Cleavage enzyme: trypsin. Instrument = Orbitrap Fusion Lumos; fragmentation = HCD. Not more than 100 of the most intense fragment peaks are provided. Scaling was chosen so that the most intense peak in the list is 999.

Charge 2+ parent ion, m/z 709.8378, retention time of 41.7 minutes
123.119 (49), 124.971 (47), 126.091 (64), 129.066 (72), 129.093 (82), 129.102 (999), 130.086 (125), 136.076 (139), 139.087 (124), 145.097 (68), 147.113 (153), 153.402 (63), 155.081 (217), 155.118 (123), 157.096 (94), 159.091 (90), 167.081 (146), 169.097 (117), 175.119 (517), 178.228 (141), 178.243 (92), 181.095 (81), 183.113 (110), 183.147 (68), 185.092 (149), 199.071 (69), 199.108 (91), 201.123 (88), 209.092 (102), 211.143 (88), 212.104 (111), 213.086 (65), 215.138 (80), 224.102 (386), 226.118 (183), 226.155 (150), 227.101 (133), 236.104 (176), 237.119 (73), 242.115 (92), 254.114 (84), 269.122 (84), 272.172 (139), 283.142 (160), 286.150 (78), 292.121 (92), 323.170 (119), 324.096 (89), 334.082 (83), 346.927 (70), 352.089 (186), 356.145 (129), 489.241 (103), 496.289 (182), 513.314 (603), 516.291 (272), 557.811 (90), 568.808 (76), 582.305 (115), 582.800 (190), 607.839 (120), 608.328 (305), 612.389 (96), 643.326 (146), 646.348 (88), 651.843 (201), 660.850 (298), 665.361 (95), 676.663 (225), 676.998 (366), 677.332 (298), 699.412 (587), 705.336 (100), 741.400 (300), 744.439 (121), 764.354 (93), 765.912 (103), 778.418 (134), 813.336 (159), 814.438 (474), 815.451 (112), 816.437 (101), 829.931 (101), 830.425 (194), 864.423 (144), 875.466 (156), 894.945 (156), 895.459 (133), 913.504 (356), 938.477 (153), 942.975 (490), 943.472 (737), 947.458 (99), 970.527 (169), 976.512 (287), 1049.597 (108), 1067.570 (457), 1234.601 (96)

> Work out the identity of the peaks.
175.12 y_1+, 513.31 y_4+, 612.39 y_5+, 699.41 y_6+, 814.44 y_7+, 913.50 y_8+, 970.53 y_9+, 1067.57 y_10+, 185.09 b_2+, 352.09 b_3+, 286.15 y_2-NH3+, 496.29 y_4-NH3+, 568.81 y_11-H3PO4++, 167.08 b_2-H2O+, 254.11 b_3-H3PO4+, 334.08 b_3-H2O+, 157.10 a_2+, 324.10 a_3+, 660.85 precursor-H3PO4++

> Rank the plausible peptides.
PSS(+79.97)PGVDSVPLQR - 98%